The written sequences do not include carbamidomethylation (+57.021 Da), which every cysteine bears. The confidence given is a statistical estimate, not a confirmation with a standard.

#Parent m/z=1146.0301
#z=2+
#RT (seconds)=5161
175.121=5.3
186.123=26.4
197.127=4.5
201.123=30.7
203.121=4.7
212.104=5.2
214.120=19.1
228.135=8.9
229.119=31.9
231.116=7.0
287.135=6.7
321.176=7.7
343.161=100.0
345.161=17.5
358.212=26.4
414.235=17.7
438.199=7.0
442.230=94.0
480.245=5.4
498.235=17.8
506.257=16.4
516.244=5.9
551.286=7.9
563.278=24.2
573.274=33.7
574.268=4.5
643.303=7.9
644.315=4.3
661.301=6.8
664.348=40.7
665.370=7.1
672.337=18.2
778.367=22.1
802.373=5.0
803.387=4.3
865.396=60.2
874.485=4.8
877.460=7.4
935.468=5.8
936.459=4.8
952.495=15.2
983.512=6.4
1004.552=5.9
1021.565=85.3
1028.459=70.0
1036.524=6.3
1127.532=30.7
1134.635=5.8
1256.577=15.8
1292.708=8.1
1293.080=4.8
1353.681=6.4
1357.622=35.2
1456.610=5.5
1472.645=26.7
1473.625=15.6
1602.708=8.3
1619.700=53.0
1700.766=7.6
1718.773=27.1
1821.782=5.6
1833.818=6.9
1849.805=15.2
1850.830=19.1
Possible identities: {"DINVMVFDTEVYSNTGGQSSK": "99%"}
Molecular formula: C97H151N25O37S | Monoisotopic mass: 2290.0423 Da | Error: +1.4 ppm | Bond coverage: 15 of 20 | Measured neutral mass: 2290.046 Da | Stretches of unproven order: D1-I2, N14-T15, G17-Q18, S19-K21
Identified fragments: 186.123 [NV-28 internal] | 201.123 [a2] | 203.121 [VM-28 internal] | 214.120 [NV internal] | 228.135 [IN internal] | 229.119 [b2] | 231.116 [VM internal] | 321.176 [y3] | 343.161 [b3] | 345.161 [NVM internal] | 414.235 [a4] | 442.230 [b4] | 506.257 [y5] | 563.278 [y6] | 573.274 [b5] | 672.337 [b6] | 778.367 [y8] | 802.373 [b7-17] | 865.396 [y9] | 1028.459 [y10] | 1127.532 [y11] | 1256.577 [y12] | 1357.622 [y13] | 1472.645 [y14] | 1602.708 [y15-17] | 1619.700 [y15] | 1700.766 [y16-18] | 1718.773 [y16] | 1849.805 [y17]

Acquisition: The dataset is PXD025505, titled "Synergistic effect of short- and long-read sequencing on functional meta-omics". Sample details: organism: human gut metagenome; material: feces; clinical group: healthy; extract: protein fraction from sequential DNA/RNA/protein extraction, in-gel tryptic digest. The proteins underwent trypsin digestion. Spectrometer: Q Exactive HF.